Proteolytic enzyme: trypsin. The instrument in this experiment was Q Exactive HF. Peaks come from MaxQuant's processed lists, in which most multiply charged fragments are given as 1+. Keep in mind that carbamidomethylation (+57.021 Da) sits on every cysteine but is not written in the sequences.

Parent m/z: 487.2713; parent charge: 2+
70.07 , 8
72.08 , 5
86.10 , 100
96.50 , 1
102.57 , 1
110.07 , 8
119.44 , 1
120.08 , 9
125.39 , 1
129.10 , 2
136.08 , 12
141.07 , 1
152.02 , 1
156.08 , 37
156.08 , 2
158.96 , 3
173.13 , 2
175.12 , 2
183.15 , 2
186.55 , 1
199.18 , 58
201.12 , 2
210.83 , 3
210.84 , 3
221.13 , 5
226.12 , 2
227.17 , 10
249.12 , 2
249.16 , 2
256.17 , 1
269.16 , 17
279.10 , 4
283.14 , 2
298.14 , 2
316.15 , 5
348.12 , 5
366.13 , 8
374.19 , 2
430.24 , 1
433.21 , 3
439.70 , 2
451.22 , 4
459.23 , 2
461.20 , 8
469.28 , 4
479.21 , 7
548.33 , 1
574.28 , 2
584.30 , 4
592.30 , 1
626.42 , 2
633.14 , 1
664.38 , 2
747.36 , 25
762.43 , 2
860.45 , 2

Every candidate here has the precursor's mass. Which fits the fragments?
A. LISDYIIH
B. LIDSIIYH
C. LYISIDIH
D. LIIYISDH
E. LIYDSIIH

E - LIYDSIIH.

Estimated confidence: very strong
Fragment matches: imm(L/I) = 86.10, imm(H) = 110.07, imm(Y) = 136.08, y1 = 156.08, SI-CO internal = 173.13, a2 = 199.18, SI internal = 201.12, b2 = 227.17, y2 = 269.16, YD internal = 279.10, DSI-H2O internal = 298.14, DSI internal = 316.15, YDS-H2O internal = 348.12, YDS internal = 366.13, y6^2 = 374.19, y4 = 469.28, IYDS internal = 479.21, b5-H2O = 574.28, y5 = 584.30, b5 = 592.30, y6 = 747.36, y7 = 860.45